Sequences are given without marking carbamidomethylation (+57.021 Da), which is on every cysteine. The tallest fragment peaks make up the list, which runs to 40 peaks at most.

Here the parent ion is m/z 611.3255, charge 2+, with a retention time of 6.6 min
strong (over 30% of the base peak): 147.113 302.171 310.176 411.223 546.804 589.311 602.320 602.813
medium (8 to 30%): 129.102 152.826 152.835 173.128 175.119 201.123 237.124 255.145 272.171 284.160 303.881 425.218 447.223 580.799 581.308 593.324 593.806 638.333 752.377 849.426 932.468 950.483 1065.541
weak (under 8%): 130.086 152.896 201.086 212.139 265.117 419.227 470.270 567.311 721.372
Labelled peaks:
175.119 y1 +R
272.171 y2 +P
638.333 y5 +HQT
752.377 y6 +N
546.804 y9(2+) +ALR
201.086 b2 +EA
470.270 b4 +LR
721.372 b6 +NH
849.426 b7 +Q
425.218 b7(2+)
950.483 b8 +T
255.145 y2-NH3
932.468 b8-H2O
602.320 precursor-H2O(2+)
602.813 precursor-NH3(2+)
Top hit: EALRNHQTPR
Match probability: 0.99
Runners-up: none
Elemental formula: C50H84N20O16 | Monoisotopic mass: 1220.6374 Da | Source protein: Nondiscriminating glutamyl-tRNA synthetase EARS2, mitochondrial (EARS2, Q5JPH6) | Protein positions: 153-162 | Organism: Homo sapiens | Residues the ladder does not order: L3-R4

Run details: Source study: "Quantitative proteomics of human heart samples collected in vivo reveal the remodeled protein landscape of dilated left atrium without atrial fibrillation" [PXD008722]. The sample was taken from Homo sapiens. The sample: material: right atrium biopsy; clinical group: mitral valve regurgitation; fraction: 12. The digestion used trypsin. Acquired on Q Exactive with HCD.